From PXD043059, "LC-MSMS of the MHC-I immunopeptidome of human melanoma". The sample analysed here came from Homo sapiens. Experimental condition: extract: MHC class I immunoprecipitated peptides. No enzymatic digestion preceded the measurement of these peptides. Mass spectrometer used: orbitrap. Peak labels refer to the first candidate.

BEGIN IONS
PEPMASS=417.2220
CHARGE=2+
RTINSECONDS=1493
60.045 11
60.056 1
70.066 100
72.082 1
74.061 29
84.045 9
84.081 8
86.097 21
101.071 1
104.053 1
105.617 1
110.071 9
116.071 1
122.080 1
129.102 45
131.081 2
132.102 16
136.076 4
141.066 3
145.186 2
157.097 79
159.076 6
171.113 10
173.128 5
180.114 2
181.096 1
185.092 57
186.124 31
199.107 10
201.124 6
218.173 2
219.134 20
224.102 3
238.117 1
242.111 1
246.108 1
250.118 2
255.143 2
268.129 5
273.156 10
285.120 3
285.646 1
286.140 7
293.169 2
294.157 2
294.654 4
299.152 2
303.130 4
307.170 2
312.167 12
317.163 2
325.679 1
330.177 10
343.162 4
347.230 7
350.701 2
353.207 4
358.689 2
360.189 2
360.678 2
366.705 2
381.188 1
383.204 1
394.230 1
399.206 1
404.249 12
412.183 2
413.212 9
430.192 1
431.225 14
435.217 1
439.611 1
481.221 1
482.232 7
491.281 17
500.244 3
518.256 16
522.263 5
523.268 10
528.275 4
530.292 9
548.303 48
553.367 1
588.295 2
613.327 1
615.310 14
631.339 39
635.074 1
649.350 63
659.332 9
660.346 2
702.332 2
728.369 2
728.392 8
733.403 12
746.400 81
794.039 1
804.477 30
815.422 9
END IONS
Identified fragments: imm. P at 70.07, y8 at 746.40, a2 at 157.10, y7 at 649.35, b2 at 185.09, y6 at 548.30, y7-H2O at 631.34, internal GK at 186.12, imm. T at 74.06, imm. L/I at 86.10, y2 at 219.13, y5 at 491.28, y1 at 132.10, b7 at 615.31, y4 at 404.25, a1 at 60.05, internal PT-CO at 171.11, internal PT at 199.11, internal SGK at 273.16, internal GSGK at 330.18, y6-H2O at 530.29, imm. K-NH3 at 84.08, y8-H2O at 728.39, b3 at 286.14, y3 at 347.23, y2-H2O at 201.12, internal TG at 159.08, b3-H2O at 268.13, internal PTGSGK at 528.28, b4 at 343.16, internal TGSG at 303.13, internal TG-H2O at 141.07, b7-H2O++ at 299.15, internal SGK-H2O at 255.14, internal SGKS at 360.19, b8 at 702.33, b5-H2O at 412.18, internal TG-CO at 131.08, internal TGS at 246.11, b5 at 430.19, internal PT-H2O at 181.10
Rank 1: SPTGSGKSL
Match probability: 99%
Modifications: none
Calculated monoisotopic mass: 832.4290 Da
Mass error: +0.5 ppm
Bond coverage: 8 of 8
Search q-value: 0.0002
Species: Homo sapiens